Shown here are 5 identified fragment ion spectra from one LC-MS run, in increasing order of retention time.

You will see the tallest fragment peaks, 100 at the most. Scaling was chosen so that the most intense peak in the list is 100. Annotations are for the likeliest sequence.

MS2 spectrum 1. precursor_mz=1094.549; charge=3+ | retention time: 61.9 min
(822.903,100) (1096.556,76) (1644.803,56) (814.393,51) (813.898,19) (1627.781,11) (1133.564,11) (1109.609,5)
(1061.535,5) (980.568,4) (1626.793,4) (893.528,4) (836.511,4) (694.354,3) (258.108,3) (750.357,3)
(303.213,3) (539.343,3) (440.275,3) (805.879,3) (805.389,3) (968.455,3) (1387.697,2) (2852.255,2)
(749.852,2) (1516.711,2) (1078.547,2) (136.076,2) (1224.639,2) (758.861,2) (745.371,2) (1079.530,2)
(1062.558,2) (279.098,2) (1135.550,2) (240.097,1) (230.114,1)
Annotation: y2 +RK = 303.213, y3 +H = 440.275, y4 +V = 539.343, y7 +PSI = 836.511, y8 +G = 893.528, y9 +S = 980.568, y10 +E = 1109.609, y11 +D = 1224.639, y12 +Y = 1387.697, y12^2+ = 694.354, y14 +QE = 1644.803, y14^2+ = 822.903, y13-17^2+ = 750.357, y14-18 = 1626.793, y14-17 = 1627.781, y14-18^2+ = 813.898, y14-17^2+ = 814.393, int QE-28 = 230.114, int QE-18 = 240.097, int QE = 258.108, int YD = 279.098, imm Y = 136.076
Peptide call: LASLSTFQQM[Oxidation]WISKQEYDESGPSIVHRK
Assignment confidence: 90%
Other candidates: none found
Calculated mass: 3280.6187 Da; Order not shown by the fragments: L1-K14, Q15-E16, P22-I24, R27-K28

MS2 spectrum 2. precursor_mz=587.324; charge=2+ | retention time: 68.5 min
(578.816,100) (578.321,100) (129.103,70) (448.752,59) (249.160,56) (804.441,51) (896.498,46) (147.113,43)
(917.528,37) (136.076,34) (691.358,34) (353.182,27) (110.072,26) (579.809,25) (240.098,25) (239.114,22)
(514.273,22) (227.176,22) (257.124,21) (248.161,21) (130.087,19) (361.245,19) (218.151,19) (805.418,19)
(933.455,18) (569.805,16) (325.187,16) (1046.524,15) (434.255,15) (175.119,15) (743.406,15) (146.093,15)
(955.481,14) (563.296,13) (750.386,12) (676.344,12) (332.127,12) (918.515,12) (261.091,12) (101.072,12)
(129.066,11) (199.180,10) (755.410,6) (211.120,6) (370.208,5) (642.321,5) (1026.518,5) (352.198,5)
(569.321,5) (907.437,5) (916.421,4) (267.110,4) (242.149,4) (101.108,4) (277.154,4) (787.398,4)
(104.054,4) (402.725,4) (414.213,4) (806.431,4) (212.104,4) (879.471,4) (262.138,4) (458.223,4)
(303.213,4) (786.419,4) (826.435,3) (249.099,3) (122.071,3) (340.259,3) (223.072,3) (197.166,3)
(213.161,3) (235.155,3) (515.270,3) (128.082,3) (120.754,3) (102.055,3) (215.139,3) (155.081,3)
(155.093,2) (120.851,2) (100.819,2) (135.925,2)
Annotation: y1 +K = 147.113, y2 +R = 303.213, y3 +M = 434.255, y4 +E = 563.296, y5 +Q = 691.358, y6 +L = 804.441, y6^2+ = 402.725, y7 +I = 917.528, b2 +QQ = 257.124, b3 +I = 370.208, b8^2+ = 514.273, y1-18 = 129.103, y1-17 = 130.087, b2-18 = 239.114, b2-17 = 240.098, b3-18 = 352.198, b3-17 = 353.182, a1 = 101.072, prec-18^2+ = 578.321, prec-17^2+ = 578.816, int IL-28 = 199.180, int IL = 227.176, int QI = 242.149, int EM = 261.091, imm K = 101.108, imm E = 102.055, imm M = 104.054
Peptide call: QQILQEMRK
Assignment confidence: 99%
Other candidates: none found
Calculated mass: 1172.6336 Da; Order not shown by the fragments: none

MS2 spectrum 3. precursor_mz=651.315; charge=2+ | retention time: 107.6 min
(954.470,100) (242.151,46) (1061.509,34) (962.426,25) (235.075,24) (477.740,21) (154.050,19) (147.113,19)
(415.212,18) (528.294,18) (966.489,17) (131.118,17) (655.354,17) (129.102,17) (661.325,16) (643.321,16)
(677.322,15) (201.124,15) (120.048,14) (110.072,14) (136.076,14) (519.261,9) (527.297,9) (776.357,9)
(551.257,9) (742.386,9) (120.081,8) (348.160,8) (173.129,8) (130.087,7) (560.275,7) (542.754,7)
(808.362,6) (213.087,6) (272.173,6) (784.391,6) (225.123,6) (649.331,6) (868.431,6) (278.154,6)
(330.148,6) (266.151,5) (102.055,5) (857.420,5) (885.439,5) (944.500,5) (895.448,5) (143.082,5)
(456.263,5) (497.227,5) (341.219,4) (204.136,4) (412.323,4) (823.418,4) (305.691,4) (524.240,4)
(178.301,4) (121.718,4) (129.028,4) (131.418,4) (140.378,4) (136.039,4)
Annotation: y1 +K = 147.113, y2 +M = 278.154, y3 +H = 415.212, y4 +L = 528.294, y5 +D = 643.321, y6 +V = 742.386, y7 +D = 857.420, y8 +P = 954.470, y8^2+ = 477.740, y9^2+ +M[Oxidation] = 551.257, b2 +IS = 201.124, b3 +M[Oxidation] = 348.160, y1-18 = 129.102, y1-17 = 130.087, y9-64^2+ = 519.261, b3-18 = 330.148, b8-64 = 823.418, a2 = 173.129, int PDVDLH = 677.322, imm H = 110.072
Peptide call: ISM[Oxidation]PDVDLHMK
Assignment confidence: 99%
Other candidates: none found
Calculated mass: 1300.6155 Da; Order not shown by the fragments: I1-S2

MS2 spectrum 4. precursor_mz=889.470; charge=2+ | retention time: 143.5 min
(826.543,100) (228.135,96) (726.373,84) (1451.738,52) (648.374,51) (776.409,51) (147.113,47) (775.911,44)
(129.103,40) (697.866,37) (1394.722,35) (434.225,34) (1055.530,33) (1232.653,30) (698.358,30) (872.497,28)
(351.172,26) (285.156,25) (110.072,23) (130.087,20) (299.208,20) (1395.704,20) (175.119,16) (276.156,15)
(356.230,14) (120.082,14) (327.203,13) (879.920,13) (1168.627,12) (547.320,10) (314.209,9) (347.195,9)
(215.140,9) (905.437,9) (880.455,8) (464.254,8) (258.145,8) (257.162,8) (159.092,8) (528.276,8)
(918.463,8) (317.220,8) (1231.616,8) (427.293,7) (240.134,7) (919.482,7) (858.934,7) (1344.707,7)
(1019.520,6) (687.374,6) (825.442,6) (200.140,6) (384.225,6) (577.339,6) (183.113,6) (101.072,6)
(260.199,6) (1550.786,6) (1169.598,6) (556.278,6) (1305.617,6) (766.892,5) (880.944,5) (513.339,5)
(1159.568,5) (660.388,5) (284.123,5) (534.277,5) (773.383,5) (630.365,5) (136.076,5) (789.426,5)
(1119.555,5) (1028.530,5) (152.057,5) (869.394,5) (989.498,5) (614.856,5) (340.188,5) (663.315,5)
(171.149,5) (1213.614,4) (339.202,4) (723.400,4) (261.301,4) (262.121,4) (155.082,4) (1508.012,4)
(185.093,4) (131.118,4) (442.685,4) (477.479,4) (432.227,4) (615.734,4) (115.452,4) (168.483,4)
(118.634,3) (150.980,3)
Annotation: y1 +K = 147.113, y2 +E = 276.156, y3 +A = 347.195, y4 +S = 434.225, y6 +LL = 660.388, y7 +Q[Deamidated] = 789.426, y8 +E = 918.463, y9 +H = 1055.530, y9^2+ = 528.276, y10 +L = 1168.627, y12 +PE = 1394.722, y12^2+ = 697.866, y13 +G = 1451.738, y13^2+ = 726.373, y14 +V = 1550.786, y14^2+ = 775.911, y15^2+ +V = 825.442, b3 +AGV = 228.135, b4 +V = 327.203, b5 +G = 384.225, b8 +PEL = 723.400, b10 +HE = 989.498, b12 +Q[Deamidated]L = 1231.616, b13 +L = 1344.707, y1-18 = 129.103, y1-17 = 130.087, y2-18 = 258.145, y14-18^2+ = 766.892, b12-18 = 1213.614, a2 = 101.072, a3 = 200.140, a4 = 299.208, a5 = 356.230, prec-18^2+ = 880.455, prec-17^2+ = 880.944, int GP = 155.082, int GPE = 284.123, int LLS = 314.209, int PEL = 340.188, imm H = 110.072, y14^2+ iso1 = 776.409
Peptide call: AGVVGPELHEQ[Deamidated]LLSAEK
Assignment confidence: 99%
Other candidates: none found
Calculated mass: 1776.9258 Da; Order not shown by the fragments: A1-G2, P6-E7

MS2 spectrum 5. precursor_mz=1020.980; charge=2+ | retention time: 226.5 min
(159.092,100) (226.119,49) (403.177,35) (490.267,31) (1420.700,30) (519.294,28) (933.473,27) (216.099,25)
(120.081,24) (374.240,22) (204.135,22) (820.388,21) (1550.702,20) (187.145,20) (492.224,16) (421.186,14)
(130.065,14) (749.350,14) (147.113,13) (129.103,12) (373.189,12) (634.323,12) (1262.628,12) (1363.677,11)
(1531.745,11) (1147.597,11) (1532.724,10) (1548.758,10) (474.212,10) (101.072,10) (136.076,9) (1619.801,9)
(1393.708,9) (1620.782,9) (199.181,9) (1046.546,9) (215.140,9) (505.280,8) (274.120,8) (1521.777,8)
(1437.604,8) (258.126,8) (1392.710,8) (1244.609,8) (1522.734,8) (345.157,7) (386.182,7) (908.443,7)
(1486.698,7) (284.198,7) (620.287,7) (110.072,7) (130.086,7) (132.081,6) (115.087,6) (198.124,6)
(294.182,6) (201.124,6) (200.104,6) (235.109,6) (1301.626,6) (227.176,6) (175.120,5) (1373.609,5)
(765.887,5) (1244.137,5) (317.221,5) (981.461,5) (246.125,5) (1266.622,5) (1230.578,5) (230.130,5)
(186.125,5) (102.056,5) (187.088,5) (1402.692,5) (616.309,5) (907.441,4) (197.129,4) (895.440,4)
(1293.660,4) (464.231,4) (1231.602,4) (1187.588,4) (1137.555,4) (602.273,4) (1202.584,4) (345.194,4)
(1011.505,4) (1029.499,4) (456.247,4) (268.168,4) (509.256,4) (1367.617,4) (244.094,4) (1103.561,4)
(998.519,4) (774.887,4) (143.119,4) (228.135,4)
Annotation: y1 +K = 147.113, y2 +G = 204.135, y3 +L = 317.221, y4 +G = 374.240, y5 +M = 505.280, y6 +E = 634.323, y7 +D = 749.350, y8 +A = 820.388, y9 +L = 933.473, y10 +I = 1046.546, y11 +T = 1147.597, y12 +D = 1262.628, y13 +T = 1363.677, y14 +G = 1420.700, y15 +Q = 1548.758, y15^2+ = 774.887, y16 +A = 1619.801, b2 +FS = 235.109, b3 +W = 421.186, b4 +A = 492.224, b5 +Q = 620.287, y1-18 = 129.103, y1-17 = 130.086, y2-18 = 186.125, y6-18 = 616.309, y12-18 = 1244.609, y14-18 = 1402.692, y15-17 = 1531.745, b3-18 = 403.177, b4-18 = 474.212, b5-18 = 602.273, b11-18 = 1202.584, a4 = 464.231, int TI-28 = 187.145, int TI-18 = 197.129, int IL-28 = 199.181, int AQ = 200.104, int TI = 215.140, int IL = 227.176, int GLG = 228.135, int WA-28 = 230.130, int SW-28 = 246.125, int WA = 258.126, int SW = 274.120, int SWA = 345.157, int WAQ = 386.182, imm Q = 101.072, imm E = 102.056, imm F = 120.081, imm W = 159.092
Peptide call: FSWAQGTDTILADEMGLGK as its M+1 isotope
Assignment confidence: 90%
Other candidates: none found
Calculated mass: 2038.9670 Da; Order not shown by the fragments: F1-S2

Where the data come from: This one is from Homo sapiens. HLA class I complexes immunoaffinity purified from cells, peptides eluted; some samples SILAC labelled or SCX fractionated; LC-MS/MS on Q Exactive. Recorded for this sample: material: cells; extract: HLA class I bound peptides (immunoprecipitation); fraction: SCX fraction 2. Fragmentation technique: HCD.